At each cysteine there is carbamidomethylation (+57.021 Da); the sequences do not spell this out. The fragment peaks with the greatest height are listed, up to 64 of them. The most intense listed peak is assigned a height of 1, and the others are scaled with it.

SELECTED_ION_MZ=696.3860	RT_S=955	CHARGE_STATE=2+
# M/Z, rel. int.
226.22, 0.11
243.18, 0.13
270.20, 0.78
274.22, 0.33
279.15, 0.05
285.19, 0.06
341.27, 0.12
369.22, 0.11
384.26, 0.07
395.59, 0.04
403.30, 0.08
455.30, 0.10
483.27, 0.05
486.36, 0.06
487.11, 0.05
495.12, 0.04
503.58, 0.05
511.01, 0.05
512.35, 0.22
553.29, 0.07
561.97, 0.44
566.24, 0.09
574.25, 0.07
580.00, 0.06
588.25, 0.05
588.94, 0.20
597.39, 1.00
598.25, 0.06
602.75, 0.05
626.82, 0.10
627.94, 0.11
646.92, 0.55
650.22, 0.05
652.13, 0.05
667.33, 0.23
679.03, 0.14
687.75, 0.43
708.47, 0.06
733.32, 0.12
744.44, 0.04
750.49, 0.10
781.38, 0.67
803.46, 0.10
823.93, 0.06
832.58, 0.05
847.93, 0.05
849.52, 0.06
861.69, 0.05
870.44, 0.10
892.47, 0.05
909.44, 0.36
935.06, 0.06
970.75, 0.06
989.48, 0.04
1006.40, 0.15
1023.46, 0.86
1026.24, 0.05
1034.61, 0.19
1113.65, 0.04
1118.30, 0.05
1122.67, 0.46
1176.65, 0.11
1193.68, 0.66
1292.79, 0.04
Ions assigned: 274.22 [y2 +VR] | 403.30 [y3 +E] | 566.24 [y4 +Y] | 667.33 [y5 +T] | 781.38 [y6 +N] | 909.44 [y7 +K] | 1023.46 [y8 +N] | 512.35 [y8^2] | 1122.67 [y9 +V] | 561.97 [y9^2] | 1193.68 [y10 +A] | 597.39 [y10^2] | 1292.79 [y11 +V] | 646.92 [y11^2] | 270.20 [b3 +VVA] | 369.22 [b4 +V] | 483.27 [b5 +N] | 989.48 [b9] | 650.22 [y5-NH3] | 892.47 [y7-NH3] | 1006.40 [y8-NH3] | 1176.65 [y10-NH3] | 708.47 [b7-NH3] | 341.27 [a4] | 455.30 [a5 or y7^2] | 687.75 [p-H2O^2]
Proposed sequence: VVAVNKNTYEVR [confident]
Elemental formula: C61H102N18O19 | Precursor error: +0.4 ppm | Explained intensity: 74% | Bonds covered: 10 of 11 | Organism: Caenorhabditis elegans

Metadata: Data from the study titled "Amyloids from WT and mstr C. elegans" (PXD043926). The sample material stems from Caenorhabditis elegans. Experimental condition: strain: N2; genotype: wild type; material: whole worms; time: young adult; extract: amyloid enrichment (water-recovered, NaCl-precipitated insoluble fraction). For digestion, trypsin was used. Run on Orbitrap Fusion Lumos, fragmented with HCD. Expect fragment mass errors of up to 0.5 m/z.